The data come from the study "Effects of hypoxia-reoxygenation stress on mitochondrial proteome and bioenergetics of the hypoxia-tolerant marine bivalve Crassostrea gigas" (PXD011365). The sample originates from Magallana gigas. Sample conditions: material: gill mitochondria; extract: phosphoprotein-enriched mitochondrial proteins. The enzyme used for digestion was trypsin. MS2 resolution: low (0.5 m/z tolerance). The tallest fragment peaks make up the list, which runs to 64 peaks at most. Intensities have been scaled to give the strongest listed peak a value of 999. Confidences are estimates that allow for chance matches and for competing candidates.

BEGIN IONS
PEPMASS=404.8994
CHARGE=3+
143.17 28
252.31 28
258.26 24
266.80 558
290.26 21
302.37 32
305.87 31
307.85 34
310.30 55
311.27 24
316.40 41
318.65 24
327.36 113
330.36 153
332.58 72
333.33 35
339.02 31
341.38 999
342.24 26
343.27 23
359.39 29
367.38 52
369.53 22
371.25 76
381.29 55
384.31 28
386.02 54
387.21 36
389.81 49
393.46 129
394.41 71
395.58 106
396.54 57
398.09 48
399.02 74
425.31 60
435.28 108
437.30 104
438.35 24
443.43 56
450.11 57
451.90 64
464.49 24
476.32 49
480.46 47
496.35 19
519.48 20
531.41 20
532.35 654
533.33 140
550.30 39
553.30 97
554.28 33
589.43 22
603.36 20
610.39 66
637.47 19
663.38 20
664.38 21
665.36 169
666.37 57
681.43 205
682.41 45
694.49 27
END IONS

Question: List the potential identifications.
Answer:
- RPLENAPFIR	99%

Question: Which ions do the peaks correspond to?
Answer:
* 266.80 = y4^2
* 341.38 = b6^2
* 367.38 = b3
* 435.28 = y3
* 496.35 = b4
* 532.35 = y4
* 533.33 = y4 iso1
* 603.36 = y5
* 610.39 = b5
* 681.43 = b6
* 682.41 = b6 iso1

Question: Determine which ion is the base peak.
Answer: Peak m/z 341.38 -> b6^2: the first 6 residues (RPLENA), charge 2+.

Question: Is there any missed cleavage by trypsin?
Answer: Missed cleavages: none.